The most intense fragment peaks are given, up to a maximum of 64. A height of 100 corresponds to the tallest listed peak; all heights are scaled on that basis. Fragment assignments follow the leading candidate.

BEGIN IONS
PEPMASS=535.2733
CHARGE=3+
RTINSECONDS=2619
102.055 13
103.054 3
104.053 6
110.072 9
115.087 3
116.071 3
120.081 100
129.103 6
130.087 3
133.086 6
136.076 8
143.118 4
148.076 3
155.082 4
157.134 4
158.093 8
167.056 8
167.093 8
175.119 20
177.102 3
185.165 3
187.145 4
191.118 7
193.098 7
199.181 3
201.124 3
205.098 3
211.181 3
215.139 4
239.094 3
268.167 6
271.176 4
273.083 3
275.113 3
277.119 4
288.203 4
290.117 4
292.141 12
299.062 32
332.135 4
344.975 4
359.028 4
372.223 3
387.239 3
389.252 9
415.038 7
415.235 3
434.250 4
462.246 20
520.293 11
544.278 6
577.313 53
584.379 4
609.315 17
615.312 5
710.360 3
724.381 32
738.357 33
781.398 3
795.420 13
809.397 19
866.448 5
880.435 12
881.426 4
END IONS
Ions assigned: 175.12 = y1 +R; 288.20 = y2 +L; 389.25 = y3 +T; 520.29 = y4 +M; 577.31 = y5 +G; 724.38 = y6 +F; 795.42 = y7 +A; 866.45 = y8 +A; 292.14 = b2 +H(+57.02)P; 462.25 = b4 +GL; 609.32 = b5 +F; 738.36 = b6 +E; 809.40 = b7 +A; 880.44 = b8 +A; 158.09 = y1-NH3; 271.18 = y2-NH3; 372.22 = y3-NH3; 167.09 = a1; 434.25 = a4; 710.36 = a6; 781.40 = a7; 155.08 = internal-PG; 177.10 = internal-FG-CO; 187.15 = internal-TL-CO; 205.10 = internal-FG; 215.14 = internal-TL; 268.17 = internal-PGL; 277.12 = internal-FE; 290.12 = internal-GMT; 415.24 = internal-PGLF; 544.28 = internal-PGLFE; 615.31 = internal-PGLFEA; 102.06 = imm. E; 104.05 = imm. M; 110.07 = imm. H; 120.08 = imm. F
Interpretation: H(+57.02)PGLFEAAFGMTLR - 0.35 or (+57.02)-HPGLFEAAFGMTLR - 0.30

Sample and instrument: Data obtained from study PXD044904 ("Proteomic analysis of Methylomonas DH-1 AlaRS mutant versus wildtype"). The sample analysed here came from Methylomonas sp. Experimental condition: strain: DH-1; material: cells; medium: nitrate mineral salts medium with 20% methane. The protease here was trypsin. Spectra from Q Exactive Plus, fragmentation method HCD.